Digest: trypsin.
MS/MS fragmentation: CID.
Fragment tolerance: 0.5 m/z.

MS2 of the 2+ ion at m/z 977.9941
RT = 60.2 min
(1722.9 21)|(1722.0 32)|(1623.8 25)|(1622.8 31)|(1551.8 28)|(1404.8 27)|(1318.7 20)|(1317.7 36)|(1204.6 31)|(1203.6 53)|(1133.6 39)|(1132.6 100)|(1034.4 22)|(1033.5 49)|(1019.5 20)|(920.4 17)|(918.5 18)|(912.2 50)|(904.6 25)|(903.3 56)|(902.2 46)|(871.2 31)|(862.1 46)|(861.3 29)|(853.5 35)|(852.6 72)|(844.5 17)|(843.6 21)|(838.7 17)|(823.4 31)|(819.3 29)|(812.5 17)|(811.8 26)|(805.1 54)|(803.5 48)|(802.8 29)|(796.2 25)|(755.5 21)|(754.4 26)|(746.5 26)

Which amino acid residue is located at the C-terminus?
Asparagine (N).

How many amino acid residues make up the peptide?
Residue count: 18.

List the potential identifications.
#1 LTPHIDNLEVANSFAVTN (very high)

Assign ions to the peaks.
* 823.4 = y(8)
* 871.2 = y(16) 2+
* 904.6 = b(8)
* 912.2 = b(17) 2+
* 1033.5 = b(9)
* 1132.6 = b(10)
* 1133.6 = b(10) M+1
* 1203.6 = b(11)
* 1204.6 = b(11) M+1
* 1317.7 = b(12)
* 1318.7 = b(12) M+1
* 1404.8 = b(13)
* 1551.8 = b(14)
* 1622.8 = b(15)
* 1623.8 = b(15) M+1
* 1722.0 = b(16)
* 1722.9 = b(16) M+1

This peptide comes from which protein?
Glutamate receptor 2 (Gria2, P23819, Mus musculus), residues 58 to 75 (not unique: other genes encoding it, 2).

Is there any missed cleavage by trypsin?
Missed sites: 0.